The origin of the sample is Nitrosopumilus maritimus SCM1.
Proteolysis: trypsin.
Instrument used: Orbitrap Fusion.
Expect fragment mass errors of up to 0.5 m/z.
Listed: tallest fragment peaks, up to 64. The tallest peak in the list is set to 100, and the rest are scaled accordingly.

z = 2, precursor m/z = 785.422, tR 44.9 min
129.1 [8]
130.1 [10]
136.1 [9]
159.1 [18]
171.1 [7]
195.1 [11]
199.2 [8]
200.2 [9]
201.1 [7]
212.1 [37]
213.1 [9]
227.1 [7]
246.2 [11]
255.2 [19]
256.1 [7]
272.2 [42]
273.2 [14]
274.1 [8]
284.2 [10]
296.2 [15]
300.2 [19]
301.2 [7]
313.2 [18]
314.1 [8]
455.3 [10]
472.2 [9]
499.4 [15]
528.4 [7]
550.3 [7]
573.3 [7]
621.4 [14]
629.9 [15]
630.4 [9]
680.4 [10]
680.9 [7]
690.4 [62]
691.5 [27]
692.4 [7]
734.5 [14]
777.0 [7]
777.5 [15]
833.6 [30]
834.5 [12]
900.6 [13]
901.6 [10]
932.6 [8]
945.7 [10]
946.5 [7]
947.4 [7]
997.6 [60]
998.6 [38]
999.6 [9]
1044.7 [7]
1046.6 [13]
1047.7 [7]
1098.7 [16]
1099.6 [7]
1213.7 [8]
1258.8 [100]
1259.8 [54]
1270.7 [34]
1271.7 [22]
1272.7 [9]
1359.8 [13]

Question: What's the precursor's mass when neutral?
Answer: Taking the proton mass 1.00728 off the m/z and then multiplying by 2 gives 1568.829 Da.

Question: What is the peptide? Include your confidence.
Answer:
#1 WLGDTPPIPGELFK	99%

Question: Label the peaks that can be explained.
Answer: 129.1 [y1-18] | 130.1 [y1-17] | 272.2 [a2] | 300.2 [b2] | 455.3 [b4-17] | 472.2 [b4] | 499.4 [y9^2] | 573.3 [b5] | 690.4 [y6] | 691.5 [y6 isotope] | 900.6 [y8] | 997.6 [y9] | 998.6 [y9 isotope] | 1098.7 [y10] | 1099.6 [y10 isotope] | 1213.7 [y11] | 1258.8 [b12-18] | 1259.8 [b12-18 isotope] | 1270.7 [y12] | 1271.7 [y12 isotope]

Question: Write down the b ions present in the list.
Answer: b2, b4 and b5.